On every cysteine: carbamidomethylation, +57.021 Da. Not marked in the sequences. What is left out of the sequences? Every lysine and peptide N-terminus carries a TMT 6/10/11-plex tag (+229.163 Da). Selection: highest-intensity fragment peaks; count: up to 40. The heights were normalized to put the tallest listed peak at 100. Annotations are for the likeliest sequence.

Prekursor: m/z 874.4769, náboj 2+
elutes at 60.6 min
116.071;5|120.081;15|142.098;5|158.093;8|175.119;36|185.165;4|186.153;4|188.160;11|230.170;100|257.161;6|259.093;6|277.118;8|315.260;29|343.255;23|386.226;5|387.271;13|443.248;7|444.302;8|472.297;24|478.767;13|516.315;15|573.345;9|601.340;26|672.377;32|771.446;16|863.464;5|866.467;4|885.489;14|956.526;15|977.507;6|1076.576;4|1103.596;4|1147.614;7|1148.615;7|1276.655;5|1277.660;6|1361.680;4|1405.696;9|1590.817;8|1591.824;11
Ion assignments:
mz,ion
230.170,intact tag
175.119,y1
672.377,b4
315.260,a1
601.340,b3
472.297,b2
343.255,b1
771.446,b5
120.081,imm. F
956.526,b7
516.315,y4
885.489,b6
387.271,y3
1405.696,y12
573.345,a3
158.093,y1-NH3
277.118,int. FE
444.302,a2
1148.615,y10 M+1
1147.614,y10
259.093,int. EE
257.161,y2-NH3
977.507,y8
1277.660,y11 M+1
863.464,y7
1276.655,y11
1076.576,y9
1361.680,b10
1103.596,b8
Candidate peptides:
1. IEEAVNAFEELVR [firm, 99%]
Formula: C75[13C]4H127N18[15N]O25 | Explained intensity: 86% | Cleavages seen: 11 of 12 | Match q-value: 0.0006 | From protein: Aspartyl/asparaginyl beta-hydroxylase (Asph, Q8BSY0) | Neutral mass: 1746.939 Da | Stretches of unproven order: L11-V12

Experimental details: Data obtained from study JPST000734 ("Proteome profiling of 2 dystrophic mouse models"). This one is from Mus musculus. Experimental condition: strain: C57BL/6 background; material: tibialis anterior muscle; health: mixed: healthy and Duchenne muscular dystrophy models; multiplexed genotypes: wild type, mdx, mdx52 (3 mice each); fraction: IEF fraction 22. The proteins had been digested by trypsin. Spectra were acquired by HCD fragmentation; the instrument was Q Exactive.